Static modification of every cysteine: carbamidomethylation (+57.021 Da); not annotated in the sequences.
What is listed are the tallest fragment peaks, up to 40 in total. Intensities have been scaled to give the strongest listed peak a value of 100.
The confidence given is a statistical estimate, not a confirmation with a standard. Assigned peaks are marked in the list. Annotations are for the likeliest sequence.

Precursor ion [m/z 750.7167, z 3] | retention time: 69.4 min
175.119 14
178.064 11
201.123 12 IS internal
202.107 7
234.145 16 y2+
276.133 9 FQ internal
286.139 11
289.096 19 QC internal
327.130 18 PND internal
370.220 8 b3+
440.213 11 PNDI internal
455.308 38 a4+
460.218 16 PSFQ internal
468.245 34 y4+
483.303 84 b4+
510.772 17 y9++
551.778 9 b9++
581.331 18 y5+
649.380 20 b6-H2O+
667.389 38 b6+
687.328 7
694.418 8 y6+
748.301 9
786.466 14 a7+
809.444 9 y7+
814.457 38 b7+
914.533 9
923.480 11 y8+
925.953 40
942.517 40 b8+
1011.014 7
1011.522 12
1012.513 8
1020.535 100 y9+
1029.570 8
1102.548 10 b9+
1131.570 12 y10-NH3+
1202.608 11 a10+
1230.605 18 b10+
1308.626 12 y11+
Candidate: RVNIPSFQCQPNDIISFSK 0.99
Formula: C99H156N28O30S
Calculated monoisotopic mass: 2249.1263 Da
Explained intensity: 82%
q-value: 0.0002
Residues the ladder does not order: R1-N3, P5-S6, S16-F17, S18-K19

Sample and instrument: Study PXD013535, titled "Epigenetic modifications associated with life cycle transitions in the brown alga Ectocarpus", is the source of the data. The sample was taken from Ectocarpus siliculosus. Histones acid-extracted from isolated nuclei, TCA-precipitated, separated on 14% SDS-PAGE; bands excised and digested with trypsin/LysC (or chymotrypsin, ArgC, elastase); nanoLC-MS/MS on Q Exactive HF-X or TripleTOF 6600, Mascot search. Sample details: strain: Ec32; material: histones from isolated nuclei; extract: acid-extracted histones, SDS-PAGE gel band, protease digest. Cleaved with trypsin. Fragmentation was carried out by HCD, with Q Exactive HF-X as the instrument.